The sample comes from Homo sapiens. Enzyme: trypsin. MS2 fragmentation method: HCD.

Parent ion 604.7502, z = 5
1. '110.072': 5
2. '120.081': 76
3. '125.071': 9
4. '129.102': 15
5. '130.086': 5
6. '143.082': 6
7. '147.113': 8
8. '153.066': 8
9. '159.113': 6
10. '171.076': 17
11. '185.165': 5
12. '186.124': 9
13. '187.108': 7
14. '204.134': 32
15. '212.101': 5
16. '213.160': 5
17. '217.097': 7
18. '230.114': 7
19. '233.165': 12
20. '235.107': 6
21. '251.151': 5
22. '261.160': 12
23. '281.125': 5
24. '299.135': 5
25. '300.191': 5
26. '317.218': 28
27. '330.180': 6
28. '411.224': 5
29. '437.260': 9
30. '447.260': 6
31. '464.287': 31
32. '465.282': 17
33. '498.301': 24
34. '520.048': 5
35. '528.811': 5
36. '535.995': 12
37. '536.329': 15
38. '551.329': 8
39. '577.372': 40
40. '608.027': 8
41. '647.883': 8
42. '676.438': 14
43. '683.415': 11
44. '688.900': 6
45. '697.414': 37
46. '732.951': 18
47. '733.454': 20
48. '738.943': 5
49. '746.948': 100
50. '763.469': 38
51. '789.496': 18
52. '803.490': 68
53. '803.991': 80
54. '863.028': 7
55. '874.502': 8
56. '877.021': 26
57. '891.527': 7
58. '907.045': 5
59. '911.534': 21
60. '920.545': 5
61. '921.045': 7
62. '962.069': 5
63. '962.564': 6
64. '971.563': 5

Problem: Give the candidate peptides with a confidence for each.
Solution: HILRFNRPFLVVIFSTSTQSVLFLGK, confident, 99%

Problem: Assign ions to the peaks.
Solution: [(147.113, "y1"), (204.134, "y2"), (317.218, "y3"), (159.113, "y3(2+)"), (464.287, "y4"), (577.372, "y5"), (676.438, "y6"), (763.469, "y7"), (891.527, "y8"), (251.151, "b2"), (647.883, "b10(2+)"), (697.414, "b11(2+)"), (465.282, "b11(3+)"), (746.948, "b12(2+)"), (498.301, "b12(3+)"), (803.490, "b13(2+)"), (535.995, "b13(3+)"), (877.021, "b14(2+)"), (920.545, "b15(2+)"), (129.102, "y1-H2O"), (130.086, "y1-NH3"), (186.124, "y2-H2O"), (187.108, "y2-NH3"), (300.191, "y3-NH3"), (447.260, "y4-NH3"), (874.502, "y8-NH3"), (437.260, "y8-H2O(2+)"), (688.900, "b11-NH3(2+)"), (911.534, "b15-H2O(2+)"), (962.069, "b16-H2O(2+)"), (185.165, "internal LV-CO"), (212.101, "internal TQ-H2O"), (213.160, "internal LV"), (217.097, "internal FS-H2O"), (230.114, "internal TQ"), (233.165, "internal FL-CO"), (235.107, "internal FS"), (261.160, "internal FL"), (110.072, "imm. H"), (120.081, "imm. F"), (536.329, "b13(3+) iso1"), (803.991, "b13(2+) iso1"), (921.045, "b15(2+) iso1"), (962.564, "b16-H2O(2+) iso1")]

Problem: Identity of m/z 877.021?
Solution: The peak at m/z 877.021 belongs to b14(2+), i.e. the first 14 residues (HILRFNRPFLVVIF), charge 2+.

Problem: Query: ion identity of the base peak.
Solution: Identity of m/z 746.948: b12(2+) - the first 12 residues (HILRFNRPFLVV), charge 2+.

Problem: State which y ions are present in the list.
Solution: y1, y2, y3, y4, y5, y6, y7 and y8.

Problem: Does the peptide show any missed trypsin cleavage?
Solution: The count is 1, after R4.